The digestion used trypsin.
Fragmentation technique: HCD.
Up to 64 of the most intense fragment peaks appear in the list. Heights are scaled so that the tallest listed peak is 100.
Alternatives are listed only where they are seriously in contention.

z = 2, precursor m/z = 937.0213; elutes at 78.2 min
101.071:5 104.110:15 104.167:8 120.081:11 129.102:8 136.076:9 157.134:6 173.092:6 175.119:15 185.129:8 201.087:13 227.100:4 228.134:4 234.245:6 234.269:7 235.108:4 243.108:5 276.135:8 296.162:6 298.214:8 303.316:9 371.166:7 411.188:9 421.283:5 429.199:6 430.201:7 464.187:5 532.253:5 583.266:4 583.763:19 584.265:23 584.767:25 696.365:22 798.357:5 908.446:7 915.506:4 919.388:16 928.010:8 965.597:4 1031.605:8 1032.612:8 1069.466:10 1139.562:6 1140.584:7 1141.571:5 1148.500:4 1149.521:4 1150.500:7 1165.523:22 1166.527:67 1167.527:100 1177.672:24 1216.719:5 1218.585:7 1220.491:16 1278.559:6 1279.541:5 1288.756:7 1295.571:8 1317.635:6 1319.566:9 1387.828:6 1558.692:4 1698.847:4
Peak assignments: {"imm. Q": 101.071, "imm. Y": 136.076, "a2": 157.134, "y1": 175.119, "b2": 185.129, "b3": 298.214, "y6": 696.365, "y8": 908.446, "p-H2O²⁺": 928.010, "b9": 965.597, "b11": 1177.672, "y11-NH3": 1218.585}
Best match: LAIIQVGNRPDSATYVR
Estimated confidence: 75%
Observed mass: 1872.028 Da